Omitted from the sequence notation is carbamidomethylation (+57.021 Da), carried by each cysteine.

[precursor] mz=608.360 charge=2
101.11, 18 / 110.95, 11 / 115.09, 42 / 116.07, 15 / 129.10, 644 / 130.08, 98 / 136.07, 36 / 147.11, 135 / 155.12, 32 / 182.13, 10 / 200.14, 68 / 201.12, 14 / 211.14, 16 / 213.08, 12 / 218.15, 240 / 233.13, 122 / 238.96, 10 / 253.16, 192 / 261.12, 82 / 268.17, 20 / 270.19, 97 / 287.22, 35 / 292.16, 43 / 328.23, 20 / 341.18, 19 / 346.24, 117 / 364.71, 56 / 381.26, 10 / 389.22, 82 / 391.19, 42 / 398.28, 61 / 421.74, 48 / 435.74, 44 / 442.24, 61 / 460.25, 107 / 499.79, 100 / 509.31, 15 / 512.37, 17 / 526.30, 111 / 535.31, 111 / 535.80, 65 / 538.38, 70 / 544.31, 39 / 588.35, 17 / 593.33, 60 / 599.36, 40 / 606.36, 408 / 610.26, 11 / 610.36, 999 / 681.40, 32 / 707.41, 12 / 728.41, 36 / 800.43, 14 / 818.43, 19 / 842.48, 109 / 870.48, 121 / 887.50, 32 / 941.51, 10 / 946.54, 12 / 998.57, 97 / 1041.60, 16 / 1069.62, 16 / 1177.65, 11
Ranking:
1. LRKPDPYKAK, 99%
Elemental formula: C56H94N16O14; Calculated monoisotopic mass: 1214.7135 Da; Intensity explained: 86%; Bond coverage: 7 of 9; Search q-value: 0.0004; Protein: Large ribosomal subunit protein uL6 (rplF, P46786); Residues: 152-161; Protein's organism: Streptomyces coelicolor; Precursor neutral mass: 1214.705 Da; Order not fixed by the main ion series: L1-R2, P4-D5
Marked peaks: 147.11 (y1), 218.15 (y2), 346.24 (y3), 509.31 (y4), 606.36 (y5), 818.43 (y7), 946.54 (y8), 270.19 (b2), 398.28 (b3), 610.36 (b5), 707.41 (b6), 870.48 (b7), 435.74 (b7^2), 998.57 (b8), 499.79 (b8^2), 1069.62 (b9), 535.31 (b9^2), 129.10 (y1-H2O), 130.08 (y1-NH3), 200.14 (y2-H2O), 201.12 (y2-NH3), 328.23 (y3-H2O), 800.43 (y7-H2O), 253.16 (b2-NH3), 381.26 (b3-NH3), 593.33 (b5-NH3), 526.30 (b9-H2O^2), 842.48 (a7), 599.36 (precursor-H2O^2), 213.08 (int(PD)), 233.13 (int(PY-CO)), 261.12 (int(PY)), 292.16 (int(YK)), 341.18 (int(KPD)), 389.22 (int(PYK)), 460.25 (int(PYKA)), 101.11 (imm. K), 136.07 (imm. Y)

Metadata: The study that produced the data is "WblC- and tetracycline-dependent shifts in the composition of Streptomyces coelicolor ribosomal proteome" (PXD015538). Organism of origin: Streptomyces coelicolor A3(2). Experimental condition: strain: A3(2); material: 70S ribosome fraction; genotype: wblC deletion mutant; treatment: tetracycline; dose: 0.25 µg/ml; time: 2 h. The proteins underwent trypsin digestion. Tandem mass spectra were obtained on Q Exactive by means of HCD fragmentation.